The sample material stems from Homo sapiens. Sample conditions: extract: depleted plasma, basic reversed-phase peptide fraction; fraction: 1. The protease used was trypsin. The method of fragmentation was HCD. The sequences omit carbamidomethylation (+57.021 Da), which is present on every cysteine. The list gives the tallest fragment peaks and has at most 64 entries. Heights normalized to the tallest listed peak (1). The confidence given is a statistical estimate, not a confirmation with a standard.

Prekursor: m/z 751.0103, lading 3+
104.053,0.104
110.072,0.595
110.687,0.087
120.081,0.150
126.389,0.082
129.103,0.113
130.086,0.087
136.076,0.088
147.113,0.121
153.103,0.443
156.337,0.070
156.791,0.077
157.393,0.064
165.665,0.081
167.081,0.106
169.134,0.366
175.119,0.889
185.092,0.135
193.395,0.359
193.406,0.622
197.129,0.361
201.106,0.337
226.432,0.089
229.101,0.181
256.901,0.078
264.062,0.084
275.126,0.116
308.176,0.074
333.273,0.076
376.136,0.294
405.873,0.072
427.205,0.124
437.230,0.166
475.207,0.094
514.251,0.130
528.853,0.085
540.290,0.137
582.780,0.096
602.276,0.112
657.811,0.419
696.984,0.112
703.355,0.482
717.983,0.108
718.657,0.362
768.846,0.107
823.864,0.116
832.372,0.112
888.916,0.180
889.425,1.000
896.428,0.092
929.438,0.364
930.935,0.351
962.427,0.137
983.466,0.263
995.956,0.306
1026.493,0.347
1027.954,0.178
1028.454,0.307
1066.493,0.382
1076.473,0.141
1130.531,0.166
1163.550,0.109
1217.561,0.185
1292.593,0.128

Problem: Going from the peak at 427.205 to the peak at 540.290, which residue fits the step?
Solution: The gap comes to 113.085. The residue that fits is leucine or isoleucine (L/I), residue mass 113.084.

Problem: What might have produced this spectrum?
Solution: VPMM[Oxidation]LQDQEHHWYLHDR
Posterior probability: 0.95
Runners-up: none in contention

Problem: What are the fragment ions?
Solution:
Imm-M: 104.053
Imm-H: 110.072
Imm-Y: 136.076
a2: 169.134
y1: 175.119
b2: 197.129
int PM-CO: 201.106
int PM: 229.101
int HH: 275.126
int PMM[Oxidation]: 376.136
y3: 427.205
b4: 475.207
y4: 540.290
y5: 703.355
y12-NH3^2: 823.864
y12^2: 832.372
y13^2: 888.916
y6: 889.425
y14^2: 962.427
y15-CH4SO^2: 995.956
y7: 1026.493
y15^2: 1027.954
y15^2 M+1: 1028.454
y16^2: 1076.473
y8: 1163.550
y9: 1292.593
Likely interfering peptide: VSPSFSQNCLAYK (2+), giving y1 147.113, y7 896.428, y8 983.466, y9 1130.531, y10 1217.561